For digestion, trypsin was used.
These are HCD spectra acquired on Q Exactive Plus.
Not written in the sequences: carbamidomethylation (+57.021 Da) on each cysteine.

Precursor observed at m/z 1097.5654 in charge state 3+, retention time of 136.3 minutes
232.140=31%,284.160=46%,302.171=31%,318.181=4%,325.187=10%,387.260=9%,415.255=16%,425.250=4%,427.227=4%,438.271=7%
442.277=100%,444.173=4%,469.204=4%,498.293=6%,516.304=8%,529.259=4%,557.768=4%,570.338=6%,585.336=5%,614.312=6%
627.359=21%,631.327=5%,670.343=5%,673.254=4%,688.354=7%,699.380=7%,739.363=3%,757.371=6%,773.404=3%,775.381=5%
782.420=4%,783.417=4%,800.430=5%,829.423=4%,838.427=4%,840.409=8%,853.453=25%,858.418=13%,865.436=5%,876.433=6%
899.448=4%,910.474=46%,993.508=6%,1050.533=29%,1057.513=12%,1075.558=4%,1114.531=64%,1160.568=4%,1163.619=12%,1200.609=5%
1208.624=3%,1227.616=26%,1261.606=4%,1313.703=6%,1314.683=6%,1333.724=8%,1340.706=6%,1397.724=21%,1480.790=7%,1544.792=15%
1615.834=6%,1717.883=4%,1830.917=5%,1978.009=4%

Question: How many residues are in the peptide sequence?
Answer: It has 32 residues.

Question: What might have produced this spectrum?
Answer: {"STLITDGSTPINLFNTAFGLLGM[+15.9949]GPEGQPLGR": 0.99}

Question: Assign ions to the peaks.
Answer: 232.140 y(2), 284.160 b(3)-H2O, 302.171 b(3), 318.181 int FGL, 325.187 int PIN, 387.260 a(4), 415.255 b(4), 425.250 y(4)-NH3, 427.227 y(8)++, 438.271 int PINL, 442.277 y(4), 498.293 b(5)-H2O, 516.304 b(5), 529.259 y(10)++, 557.768 y(11)++, 570.338 y(5), 585.336 int PINLF, 614.312 y(12)++, 627.359 y(6), 631.327 b(6), 670.343 b(7)-H2O, 688.354 b(7), 699.380 int PINLFN, 757.371 b(8)-H2O, 775.381 b(8), 853.453 y(8), 858.418 b(9)-H2O, 876.433 b(9), 910.474 y(9), 993.508 y(10)-CH4SO, 1050.533 y(11)-CH4SO, 1057.513 y(10), 1114.531 y(11), 1163.619 y(12)-CH4SO, 1200.609 b(12), 1227.616 y(12), 1313.703 b(13), 1333.724 y(14)-CH4SO, 1340.706 y(13), 1397.724 y(14), 1480.790 y(15)-CH4SO, 1544.792 y(15), 1615.834 y(16), 1830.917 y(18)

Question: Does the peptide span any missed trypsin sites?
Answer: Zero.

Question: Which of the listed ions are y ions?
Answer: y2, y4, y5, y6, y8, y9, y10, y11, y12, y13, y14, y15, y16 and y18.

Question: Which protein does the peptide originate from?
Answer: Major vault protein (MVP, Q14764), residues 829 to 860.